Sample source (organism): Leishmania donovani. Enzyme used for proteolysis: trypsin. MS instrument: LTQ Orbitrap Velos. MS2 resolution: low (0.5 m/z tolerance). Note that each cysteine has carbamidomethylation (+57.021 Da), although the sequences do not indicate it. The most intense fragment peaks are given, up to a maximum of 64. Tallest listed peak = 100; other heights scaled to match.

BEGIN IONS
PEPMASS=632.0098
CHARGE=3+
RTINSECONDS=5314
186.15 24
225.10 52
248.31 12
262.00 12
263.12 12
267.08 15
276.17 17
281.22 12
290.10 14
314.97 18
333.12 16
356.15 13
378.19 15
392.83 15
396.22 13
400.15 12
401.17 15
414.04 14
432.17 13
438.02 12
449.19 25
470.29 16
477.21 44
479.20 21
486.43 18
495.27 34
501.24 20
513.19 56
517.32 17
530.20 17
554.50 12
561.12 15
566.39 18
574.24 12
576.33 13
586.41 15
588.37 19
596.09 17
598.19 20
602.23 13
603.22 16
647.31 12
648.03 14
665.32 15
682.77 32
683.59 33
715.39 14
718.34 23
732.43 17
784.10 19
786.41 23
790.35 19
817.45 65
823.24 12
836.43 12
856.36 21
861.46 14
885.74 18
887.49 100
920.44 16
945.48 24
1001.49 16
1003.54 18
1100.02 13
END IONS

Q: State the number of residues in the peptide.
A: Peptide length = 19 residues.

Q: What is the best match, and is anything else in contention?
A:
1. ANGSTVAVGIHPSNVEITK	confident, 99%

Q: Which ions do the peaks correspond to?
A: 186.15: b2; 225.10: b3-H2O; 248.31: y2; 432.17: y12+++; 495.27: b11-H2O++; 513.19: y9++ or b6-NH3; 530.20: b6; 598.19: y11++; 647.31: y12++; 682.77: y13++; 732.43: y14++; 790.35: y7; 817.45: y16-H2O++; 887.49: y8

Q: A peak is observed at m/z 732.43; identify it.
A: Peak at m/z 732.43, assigned y14++: the last 14 residues (VAVGIHPSNVEITK), charge 2+.

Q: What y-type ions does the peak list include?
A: y2, y7, y8, y11, y12, y13 and y14.

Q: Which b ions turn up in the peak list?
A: b2 and b6.